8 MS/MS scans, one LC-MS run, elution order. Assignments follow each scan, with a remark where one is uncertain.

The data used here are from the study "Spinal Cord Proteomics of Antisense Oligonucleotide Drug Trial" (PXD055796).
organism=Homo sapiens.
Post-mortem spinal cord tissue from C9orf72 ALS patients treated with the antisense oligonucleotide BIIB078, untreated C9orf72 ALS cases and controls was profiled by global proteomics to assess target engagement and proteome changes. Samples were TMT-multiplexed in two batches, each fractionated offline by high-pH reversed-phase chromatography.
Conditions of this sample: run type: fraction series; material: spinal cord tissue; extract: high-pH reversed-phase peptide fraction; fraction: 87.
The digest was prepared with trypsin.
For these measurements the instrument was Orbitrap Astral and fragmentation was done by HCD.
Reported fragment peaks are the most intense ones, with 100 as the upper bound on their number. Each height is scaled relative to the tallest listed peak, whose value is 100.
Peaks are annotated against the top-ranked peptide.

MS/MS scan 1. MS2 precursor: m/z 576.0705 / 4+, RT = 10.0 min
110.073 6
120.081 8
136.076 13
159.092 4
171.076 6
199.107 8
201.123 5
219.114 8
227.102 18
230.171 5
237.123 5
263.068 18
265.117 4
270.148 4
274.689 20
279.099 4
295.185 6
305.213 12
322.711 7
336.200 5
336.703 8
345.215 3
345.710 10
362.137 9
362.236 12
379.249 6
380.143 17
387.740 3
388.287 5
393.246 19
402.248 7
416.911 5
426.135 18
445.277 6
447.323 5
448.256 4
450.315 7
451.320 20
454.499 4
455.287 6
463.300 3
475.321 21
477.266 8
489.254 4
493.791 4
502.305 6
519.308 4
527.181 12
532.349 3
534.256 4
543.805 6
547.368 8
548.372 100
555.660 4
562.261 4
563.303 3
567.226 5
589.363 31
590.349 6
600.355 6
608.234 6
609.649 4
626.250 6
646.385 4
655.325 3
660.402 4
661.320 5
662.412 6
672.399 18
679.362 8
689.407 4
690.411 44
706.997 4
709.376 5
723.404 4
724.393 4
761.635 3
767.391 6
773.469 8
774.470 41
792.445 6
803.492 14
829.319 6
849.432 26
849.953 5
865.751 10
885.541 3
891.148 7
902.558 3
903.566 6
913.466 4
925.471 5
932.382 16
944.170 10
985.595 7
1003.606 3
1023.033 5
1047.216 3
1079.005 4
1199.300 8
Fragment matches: 451.320 y1 +K(tmtpro); 548.372 y2 +P; 274.689 y2++; 774.470 y4 +PE; 387.740 y4++; 362.236 b1 +(tmtpro)-G; 475.321 b2 +I; 589.363 b3 +N; 690.411 b4 +T; 803.492 b5 +L; 902.558 b6 +V; 1003.606 b7 +T; 672.399 b4-H2O; 885.541 b6-NH3; 985.595 b7-H2O; 447.323 a2; 662.412 a4; 362.137 internal DM(ox)V; 380.143 internal TYD; 426.135 internal YDM(ox); 527.181 internal TYDM(ox); 136.076 Y immonium; 305.213 whole tag
Interpretation: (tmtpro)-GINTLVTYDM(ox)VPEPK(tmtpro) (99%)
PTMs: a TMTpro tag on the N-terminus, oxidation on M10 and a TMTpro tag on K15
Mass error: -2.4 ppm
Order not fixed by the main ion series: Y8-V11, P12-E13

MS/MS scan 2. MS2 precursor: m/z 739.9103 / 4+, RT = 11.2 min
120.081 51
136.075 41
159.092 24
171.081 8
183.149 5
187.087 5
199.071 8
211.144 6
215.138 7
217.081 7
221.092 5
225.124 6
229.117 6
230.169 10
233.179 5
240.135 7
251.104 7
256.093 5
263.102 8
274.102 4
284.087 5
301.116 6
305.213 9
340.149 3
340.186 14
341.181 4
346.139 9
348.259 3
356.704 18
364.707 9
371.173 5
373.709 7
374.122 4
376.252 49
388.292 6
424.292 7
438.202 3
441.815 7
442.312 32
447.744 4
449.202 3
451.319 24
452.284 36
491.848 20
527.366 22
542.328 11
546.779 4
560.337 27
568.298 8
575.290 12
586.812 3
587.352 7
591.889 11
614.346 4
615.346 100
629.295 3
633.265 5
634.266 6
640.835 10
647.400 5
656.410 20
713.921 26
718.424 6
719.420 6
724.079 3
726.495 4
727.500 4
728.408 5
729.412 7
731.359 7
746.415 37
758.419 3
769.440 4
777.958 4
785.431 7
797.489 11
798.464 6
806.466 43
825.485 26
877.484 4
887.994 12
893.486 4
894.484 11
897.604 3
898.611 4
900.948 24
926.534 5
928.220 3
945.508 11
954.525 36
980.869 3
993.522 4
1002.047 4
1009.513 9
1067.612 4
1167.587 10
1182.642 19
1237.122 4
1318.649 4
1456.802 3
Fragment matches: 451.319 y1 +K(tmtpro); 442.312 y2++ +K(tmtpro); 491.848 y3++ +V; 527.366 y4++ +A; 591.889 y5++ +E; 656.410 y6++ +E; 713.921 y7++ +D; 777.958 y8++ +Q; 806.466 y9++ +G; 887.994 y10++ +Y; 945.508 y11++ +D; 1002.047 y12++ +I; 452.284 b1 +(tmtpro)-F; 615.346 b2 +Y; 825.485 b4 +PL; 954.525 b5 +E; 1067.612 b6 +I; 1182.642 b7 +D; 647.400 y6-H2O++; 769.440 y8-NH3++; 993.522 y12-NH3++; 424.292 a1; 587.352 a2; 797.489 a4; 926.534 a5; 183.149 internal PL-CO; 211.144 internal PL; 221.092 internal YG; 229.117 internal ID; 301.116 internal GQD; 340.186 internal PLE; 374.122 internal DEE; 449.202 internal IDYG; 568.298 internal PLEID; 731.359 internal PLEIDY; 120.081 F immonium; 136.075 Y immonium; 305.213 whole tag
Interpretation: (tmtpro)-FYPLEIDYGQDEEAVK(tmtpro)K(tmtpro) (99%)
PTMs: a TMTpro tag on the N-terminus, a TMTpro tag on K16 and a TMTpro tag on K17
Mass error: +2.4 ppm
Order not fixed by the main ion series: P3-L4

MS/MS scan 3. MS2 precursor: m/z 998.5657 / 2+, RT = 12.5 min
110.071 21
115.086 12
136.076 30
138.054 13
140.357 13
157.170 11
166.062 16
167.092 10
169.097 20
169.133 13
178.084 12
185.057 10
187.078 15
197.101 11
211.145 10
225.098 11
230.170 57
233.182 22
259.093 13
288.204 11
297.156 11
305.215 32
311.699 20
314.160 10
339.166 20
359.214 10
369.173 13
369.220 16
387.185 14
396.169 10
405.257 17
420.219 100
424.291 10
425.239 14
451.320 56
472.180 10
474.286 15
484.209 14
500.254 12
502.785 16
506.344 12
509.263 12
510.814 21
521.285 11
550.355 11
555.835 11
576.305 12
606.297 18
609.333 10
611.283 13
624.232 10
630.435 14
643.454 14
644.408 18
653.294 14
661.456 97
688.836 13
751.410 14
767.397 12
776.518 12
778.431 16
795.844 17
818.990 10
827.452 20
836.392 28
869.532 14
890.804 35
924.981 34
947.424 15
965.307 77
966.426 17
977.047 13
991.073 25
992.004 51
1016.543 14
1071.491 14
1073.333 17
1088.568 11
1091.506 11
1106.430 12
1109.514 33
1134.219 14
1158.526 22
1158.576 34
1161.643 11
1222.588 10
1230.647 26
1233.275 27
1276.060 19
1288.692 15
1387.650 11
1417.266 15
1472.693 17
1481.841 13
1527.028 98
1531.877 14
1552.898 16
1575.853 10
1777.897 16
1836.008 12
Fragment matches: 451.320 y1 +K(tmtpro); 661.456 y3 +PL; 836.392 b5; 1109.514 b7 +LC(cam); 1222.588 b8 +L; 1091.506 b7-H2O; 521.285 a2; 305.215 whole tag
Interpretation: (tmtpro)-DEETGLC(cam)LLPLK(tmtpro) (90%)
PTMs: a TMTpro tag on the N-terminus, carbamidomethylation on C7 and a TMTpro tag on K12
Mass error: -2.0 ppm
Order not fixed by the main ion series: D1-G5, L6-C7, P10-L11

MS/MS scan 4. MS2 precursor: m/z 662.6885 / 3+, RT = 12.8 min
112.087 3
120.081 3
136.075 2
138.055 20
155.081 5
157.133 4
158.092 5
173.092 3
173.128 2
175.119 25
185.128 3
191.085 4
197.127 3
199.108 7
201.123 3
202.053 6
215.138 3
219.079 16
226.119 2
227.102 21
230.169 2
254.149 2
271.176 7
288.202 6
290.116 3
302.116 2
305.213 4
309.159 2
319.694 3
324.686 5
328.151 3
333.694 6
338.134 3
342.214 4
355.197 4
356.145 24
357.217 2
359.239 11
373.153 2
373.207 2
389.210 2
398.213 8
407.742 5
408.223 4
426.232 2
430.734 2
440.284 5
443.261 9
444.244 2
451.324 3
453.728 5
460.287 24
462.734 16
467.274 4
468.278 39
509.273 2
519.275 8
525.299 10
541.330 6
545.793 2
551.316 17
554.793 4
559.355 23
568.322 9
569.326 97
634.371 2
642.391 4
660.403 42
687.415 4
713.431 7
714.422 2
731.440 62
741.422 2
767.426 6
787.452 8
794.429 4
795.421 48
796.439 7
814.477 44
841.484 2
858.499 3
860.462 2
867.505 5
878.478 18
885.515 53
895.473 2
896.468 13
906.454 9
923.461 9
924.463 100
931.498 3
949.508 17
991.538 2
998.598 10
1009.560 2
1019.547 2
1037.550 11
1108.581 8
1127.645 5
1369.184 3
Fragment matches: 175.119 y1 +R; 288.202 y2 +L; 359.239 y3 +A; 460.287 y4 +T; 559.355 y5 +V; 660.403 y6 +T; 731.440 y7 +A; 878.478 y8 +M(ox); 949.508 y9 +A; 468.278 b1 +(tmtpro)-Y; 569.326 b2 +T; 795.421 b4 +PE; 924.463 b5 +E; 1037.550 b6 +I; 1108.581 b7 +A; 158.092 y1-NH3; 271.176 y2-NH3; 342.214 y3-NH3; 443.261 y4-NH3; 642.391 y6-H2O; 713.431 y7-H2O; 714.422 y7-NH3; 357.217 y7-H2O++; 814.477 y8-CH4SO; 860.462 y8-H2O; 430.734 y8-H2O++; 885.515 y9-CH4SO; 931.498 y9-H2O; 998.598 y10-CH4SO; 1127.645 y11-CH4SO; 551.316 b2-H2O; 906.454 b5-H2O; 1019.547 b6-H2O; 440.284 a1; 541.330 a2; 767.426 a4; 896.468 a5; 155.081 internal AT-H2O; 157.133 internal IA-CO; 173.092 internal AT; 173.128 internal TV-CO; 185.128 internal IA; 191.085 internal AM(ox)-CO; 199.108 internal TP; 201.123 internal TV; 219.079 internal AM(ox); 227.102 internal PE; 290.116 internal AM(ox)A; 328.151 internal TPE; 338.134 internal PEE-H2O; 356.145 internal PEE; 373.207 internal ATVT; 112.087 R-NH3 immonium; 136.075 Y immonium; 305.213 whole tag
Interpretation: (tmtpro)-YTPEEIAM(ox)ATVTALR (99%)
PTMs: a TMTpro tag on the N-terminus and oxidation on M8
Mass error: -1.4 ppm
Order not fixed by the main ion series: P3-E4

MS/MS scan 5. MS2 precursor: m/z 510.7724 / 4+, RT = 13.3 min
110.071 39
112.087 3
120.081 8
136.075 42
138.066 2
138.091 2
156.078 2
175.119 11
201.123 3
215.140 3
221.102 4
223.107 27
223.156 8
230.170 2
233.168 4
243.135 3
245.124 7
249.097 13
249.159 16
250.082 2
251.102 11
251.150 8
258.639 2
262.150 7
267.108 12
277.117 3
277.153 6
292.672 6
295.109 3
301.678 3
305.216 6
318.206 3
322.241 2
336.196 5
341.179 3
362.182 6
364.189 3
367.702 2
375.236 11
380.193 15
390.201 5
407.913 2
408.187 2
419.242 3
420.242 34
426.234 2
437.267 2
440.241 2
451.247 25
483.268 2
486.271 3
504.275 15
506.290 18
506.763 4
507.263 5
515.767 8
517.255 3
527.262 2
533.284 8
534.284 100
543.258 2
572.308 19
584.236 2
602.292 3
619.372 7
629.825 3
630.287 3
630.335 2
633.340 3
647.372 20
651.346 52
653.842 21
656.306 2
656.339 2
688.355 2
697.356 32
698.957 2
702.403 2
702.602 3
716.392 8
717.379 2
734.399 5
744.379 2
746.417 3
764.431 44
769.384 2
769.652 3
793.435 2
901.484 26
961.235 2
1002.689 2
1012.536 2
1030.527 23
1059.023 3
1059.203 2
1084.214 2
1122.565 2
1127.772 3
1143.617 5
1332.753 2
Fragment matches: 175.119 y1 +R; 262.150 y2 +S; 375.236 y3 +I; 504.275 y4 +E; 651.346 y5 +F; 764.431 y6 +I; 901.484 y7 +H; 451.247 y7++; 1030.527 y8 +E; 515.767 y8++; 1143.617 y9 +I; 572.308 y9++; 653.842 y10++ +Y; 697.356 y11++ +S; 420.242 b1 +(tmtpro)-D; 534.284 b2 +N; 647.372 b3 +L; 734.399 b4 +S; 245.124 y2-NH3; 486.271 y4-H2O; 633.340 y5-H2O; 746.417 y6-H2O; 506.763 y8-H2O++; 507.263 y8-NH3++; 688.355 y11-H2O++; 517.255 b2-NH3; 630.335 b3-NH3; 716.392 b4-H2O; 717.379 b4-NH3; 1122.565 b7-NH3; 629.825 b8-H2O++; 506.290 a2; 619.372 a3; 201.123 internal LS; 215.140 internal IE-CO; 223.107 internal SY-CO; 223.156 internal HI-CO; 243.135 internal IE; 249.097 internal EH-H2O; 249.159 internal YI-CO; 251.102 internal SY; 251.150 internal HI; 267.108 internal EH; 277.117 internal FE; 277.153 internal YI; 362.182 internal IEH-H2O; 364.189 internal LSY; 380.193 internal IEH; 390.201 internal IFE; 527.262 internal EHIF; 543.258 internal YIEH; 110.071 H immonium; 112.087 R-NH3 immonium; 120.081 F immonium; 136.075 Y immonium; 305.216 whole tag
Interpretation: (tmtpro)-DNLSYIEHIFEISR (99%)
PTMs: a TMTpro tag on the N-terminus
Mass error: -2.1 ppm
Order not fixed by the main ion series: none

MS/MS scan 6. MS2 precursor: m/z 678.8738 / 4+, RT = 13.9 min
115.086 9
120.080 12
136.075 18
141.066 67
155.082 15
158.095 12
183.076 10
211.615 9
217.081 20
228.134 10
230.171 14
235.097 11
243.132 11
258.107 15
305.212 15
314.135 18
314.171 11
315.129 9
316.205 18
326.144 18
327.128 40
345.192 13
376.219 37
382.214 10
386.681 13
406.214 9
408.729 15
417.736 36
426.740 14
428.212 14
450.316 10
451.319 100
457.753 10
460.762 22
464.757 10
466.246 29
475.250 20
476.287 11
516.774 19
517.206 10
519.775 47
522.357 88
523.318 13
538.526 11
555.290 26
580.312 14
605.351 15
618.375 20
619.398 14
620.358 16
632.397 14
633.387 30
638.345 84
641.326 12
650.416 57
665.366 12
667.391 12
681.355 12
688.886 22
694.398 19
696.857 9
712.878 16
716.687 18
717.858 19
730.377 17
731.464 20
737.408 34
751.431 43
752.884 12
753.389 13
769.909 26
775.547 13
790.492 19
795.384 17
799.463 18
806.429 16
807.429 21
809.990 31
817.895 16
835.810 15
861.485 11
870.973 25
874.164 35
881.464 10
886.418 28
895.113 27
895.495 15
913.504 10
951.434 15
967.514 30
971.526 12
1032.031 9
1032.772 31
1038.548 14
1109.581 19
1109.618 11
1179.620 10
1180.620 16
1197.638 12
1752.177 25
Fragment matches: 451.319 y1 +K(tmtpro); 522.357 y2 +A; 650.416 y3 +Q; 523.318 b2 +(tmtpro)-FA; 638.345 b3 +D; 751.431 b4 +L; 967.514 b6 +SE; 1038.548 b7 +A; 1109.581 b8 +A; 1032.031 b16++; 633.387 y3-NH3; 681.355 b10-H2O++; 120.080 F immonium; 305.212 whole tag
Interpretation: (tmtpro)-FADLSEAANRNNDALRQAK(tmtpro) (99%)
PTMs: a TMTpro tag on the N-terminus and a TMTpro tag on K19
Mass error: +2.2 ppm
Order not fixed by the main ion series: F1-A2, S5-E6, N9-R16

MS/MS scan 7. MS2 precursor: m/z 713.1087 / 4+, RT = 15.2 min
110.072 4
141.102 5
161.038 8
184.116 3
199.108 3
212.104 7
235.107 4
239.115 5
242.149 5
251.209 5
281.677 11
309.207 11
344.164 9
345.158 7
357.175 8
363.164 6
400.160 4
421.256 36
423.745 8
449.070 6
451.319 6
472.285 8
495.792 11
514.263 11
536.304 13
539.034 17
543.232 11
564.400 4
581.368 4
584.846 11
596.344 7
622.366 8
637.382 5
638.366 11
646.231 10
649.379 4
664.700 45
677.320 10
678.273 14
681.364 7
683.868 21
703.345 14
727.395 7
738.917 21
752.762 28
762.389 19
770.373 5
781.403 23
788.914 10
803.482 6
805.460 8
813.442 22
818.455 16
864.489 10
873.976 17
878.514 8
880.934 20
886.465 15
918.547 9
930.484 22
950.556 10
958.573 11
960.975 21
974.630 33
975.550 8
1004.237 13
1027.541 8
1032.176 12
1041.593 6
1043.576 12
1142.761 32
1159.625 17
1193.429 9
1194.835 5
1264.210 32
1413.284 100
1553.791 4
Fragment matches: no ion series assigned
Interpretation: no peptide assigned

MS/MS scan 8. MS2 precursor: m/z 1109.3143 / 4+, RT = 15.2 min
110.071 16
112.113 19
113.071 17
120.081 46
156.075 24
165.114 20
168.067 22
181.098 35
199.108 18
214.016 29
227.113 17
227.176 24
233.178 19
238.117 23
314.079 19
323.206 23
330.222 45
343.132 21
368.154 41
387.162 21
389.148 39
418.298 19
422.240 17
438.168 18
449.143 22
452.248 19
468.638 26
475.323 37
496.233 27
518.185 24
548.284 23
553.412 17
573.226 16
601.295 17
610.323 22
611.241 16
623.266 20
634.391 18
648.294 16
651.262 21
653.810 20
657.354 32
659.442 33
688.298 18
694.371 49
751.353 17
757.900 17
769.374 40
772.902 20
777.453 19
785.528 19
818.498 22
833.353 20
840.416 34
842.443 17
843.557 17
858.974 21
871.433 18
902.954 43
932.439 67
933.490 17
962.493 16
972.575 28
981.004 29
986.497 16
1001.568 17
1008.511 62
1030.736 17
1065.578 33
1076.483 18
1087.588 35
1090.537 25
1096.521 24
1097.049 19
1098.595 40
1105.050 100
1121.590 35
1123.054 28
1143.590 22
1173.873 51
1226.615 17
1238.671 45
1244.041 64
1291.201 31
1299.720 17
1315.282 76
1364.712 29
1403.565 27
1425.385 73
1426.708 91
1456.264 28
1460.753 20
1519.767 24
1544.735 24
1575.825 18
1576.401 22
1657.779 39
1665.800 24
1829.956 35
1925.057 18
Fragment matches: 833.353 y7; 902.954 y13++; 1097.049 y16++ +WSD; 769.374 y17+++ +L; 1460.753 y22++; 418.298 b1 +(tmtpro)-I; 757.900 b11++; 1008.511 b15++; 1121.590 b17++ +LL; 1829.956 b27++; 387.162 y3-NH3; 573.226 y5-NH3; 1575.825 y11-NH3; 1544.735 y24-NH3++; 1105.050 prec-NH3++++
Interpretation: (tmtpro)-IMRPTDVPDQGLLC(cam)DLLWSDPDK(tmtpro)DVLGWGENDR (90%)
PTMs: a TMTpro tag on the N-terminus, carbamidomethylation on C14 and a TMTpro tag on K23
Mass error: -0.0 ppm
Order not fixed by the main ion series: M2-G11, L12-D15, W18-D20, P21-L26, W28-R33